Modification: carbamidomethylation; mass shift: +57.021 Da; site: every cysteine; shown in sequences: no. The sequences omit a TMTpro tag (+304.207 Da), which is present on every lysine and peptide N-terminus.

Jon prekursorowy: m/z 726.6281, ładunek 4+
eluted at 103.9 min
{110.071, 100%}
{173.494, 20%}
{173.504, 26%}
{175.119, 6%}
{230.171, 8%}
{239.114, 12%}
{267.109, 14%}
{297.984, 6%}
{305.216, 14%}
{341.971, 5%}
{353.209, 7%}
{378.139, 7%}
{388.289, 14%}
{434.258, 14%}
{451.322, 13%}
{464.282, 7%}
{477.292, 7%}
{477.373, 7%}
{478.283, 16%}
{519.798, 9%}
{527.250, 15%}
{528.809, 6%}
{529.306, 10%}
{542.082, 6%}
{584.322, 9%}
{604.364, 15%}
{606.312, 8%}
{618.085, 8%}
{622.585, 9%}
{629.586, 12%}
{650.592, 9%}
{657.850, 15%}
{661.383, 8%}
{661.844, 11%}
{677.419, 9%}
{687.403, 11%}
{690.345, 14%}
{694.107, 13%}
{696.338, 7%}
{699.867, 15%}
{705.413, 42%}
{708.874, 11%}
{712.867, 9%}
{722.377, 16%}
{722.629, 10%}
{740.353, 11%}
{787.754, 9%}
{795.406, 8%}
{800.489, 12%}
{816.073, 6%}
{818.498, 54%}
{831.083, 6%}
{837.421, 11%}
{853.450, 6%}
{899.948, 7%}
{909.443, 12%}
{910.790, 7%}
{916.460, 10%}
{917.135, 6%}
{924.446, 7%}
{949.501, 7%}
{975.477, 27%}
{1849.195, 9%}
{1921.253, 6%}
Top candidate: ELGTLHTEETQEGSQKHEEL
Posterior probability: 0.90
PTMs: only the fixed ones
Chemical formula: C111[13C]14H201N29[15N]4O45
Theoretical neutral mass: 2902.4805 Da
Precursor mass error: +0.9 ppm
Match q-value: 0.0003
From protein: UDP-glucose:glycoprotein glucosyltransferase 1 (Uggt1, Q6P5E4)
Residues: 1532-1551
Order taken from the database: L2-G3, T10-K16, H17-L20
Explained peaks:
| m/z | ion |
|---|---|
| 110.07 | immonium H |
| 818.50 | b5 |
| 705.41 | b4 |
| 722.38 | prec-17^4 |
| 478.28 | b6^2 |
| 657.85 | b9^2 |
| 527.25 | y4 |
| 604.36 | b3 |
| 434.26 | b1 |
| 305.22 | tag ion |
| 267.11 | internal-HE |
| 800.49 | b5-18 |
| 239.11 | internal-HT |
| 687.40 | b4-18 |
| 722.63 | prec-17^4 iso1 |
| 519.80 | b7-18^2 |
| 584.32 | b8-18^2 |
| 677.42 | a4 |
| 795.41 | y11^2 |
| 924.45 | y13^2 |
| 899.95 | b14-18^2 |
| 528.81 | b7^2 |

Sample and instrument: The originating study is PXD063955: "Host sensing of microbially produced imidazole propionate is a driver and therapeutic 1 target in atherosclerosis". This sample is of Mus musculus origin. Peptides were produced with trypsin as the protease. The spectra come from Orbitrap Fusion, and fragmentation was by HCD.